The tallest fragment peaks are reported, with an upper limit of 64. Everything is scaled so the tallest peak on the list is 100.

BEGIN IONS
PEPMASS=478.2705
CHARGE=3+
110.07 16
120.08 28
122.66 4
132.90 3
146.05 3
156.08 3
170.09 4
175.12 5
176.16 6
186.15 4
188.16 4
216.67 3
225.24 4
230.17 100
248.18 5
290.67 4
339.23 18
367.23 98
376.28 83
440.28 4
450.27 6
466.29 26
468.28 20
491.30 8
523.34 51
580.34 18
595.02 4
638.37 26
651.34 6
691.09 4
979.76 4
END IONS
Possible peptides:
* [TMT6plex]-HVNNTDFK[TMT6plex]: confident
Monoisotopic mass: 1431.7876 Da | Matched intensity: 82% | Backbone bonds with an ion: 6 of 7 | Termini: one end was not made by the enzyme
Annotation: Imm-H 110.07, Imm-F 120.08, whole tag 230.17, b(3)++ 290.67, a(1) 339.23, b(1) 367.23, y(1) 376.28, b(2) 466.29, y(2) 523.34, b(3) 580.34, y(3) 638.37

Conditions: Species of origin: Homo sapiens. Conditions of this sample: material: lysate mix of HEK293, K-562, HepG2 cells and placenta; method: kinobeads pull-down, TMT labelled. Proteins were subjected to digestion with trypsin.